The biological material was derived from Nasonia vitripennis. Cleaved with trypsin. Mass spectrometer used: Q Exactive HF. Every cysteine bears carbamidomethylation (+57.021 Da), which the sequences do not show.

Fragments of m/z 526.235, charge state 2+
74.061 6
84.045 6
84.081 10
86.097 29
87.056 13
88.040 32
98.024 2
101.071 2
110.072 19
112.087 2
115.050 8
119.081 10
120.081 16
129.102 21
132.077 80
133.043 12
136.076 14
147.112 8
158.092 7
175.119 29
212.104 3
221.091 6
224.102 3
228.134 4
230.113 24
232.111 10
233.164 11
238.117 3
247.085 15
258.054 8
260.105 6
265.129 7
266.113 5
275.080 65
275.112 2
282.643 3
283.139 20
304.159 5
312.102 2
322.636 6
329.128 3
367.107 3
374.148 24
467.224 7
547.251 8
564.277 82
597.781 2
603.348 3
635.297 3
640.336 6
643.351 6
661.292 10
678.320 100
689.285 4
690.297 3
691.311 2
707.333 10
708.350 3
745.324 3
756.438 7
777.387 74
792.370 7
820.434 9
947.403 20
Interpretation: NCVNPYER 99%
PTMs: only the fixed ones | Elemental formula: C43H66N14O15S | Monoisotopic mass: 1050.4553 Da | Source protein: Transporter (100123418, A0A7M7G994)
Annotated peaks: y1 at 175.119; y2 at 304.159; y3 at 467.224; y4 at 564.277; y4^2 at 282.643; y5 at 678.320; y6 at 777.387; b2 at 275.080; b3 at 374.148; y1-NH3 at 158.092; y4-NH3 at 547.251; y5-NH3 at 661.292; b2-NH3 at 258.054; a1 at 87.056; a2 at 247.085; internal NP at 212.104; internal CV-CO at 232.111; internal CV at 260.105; immonium E-H2O at 84.045; immonium R-NH3 at 112.087; immonium C(cam) at 133.043; immonium Y at 136.076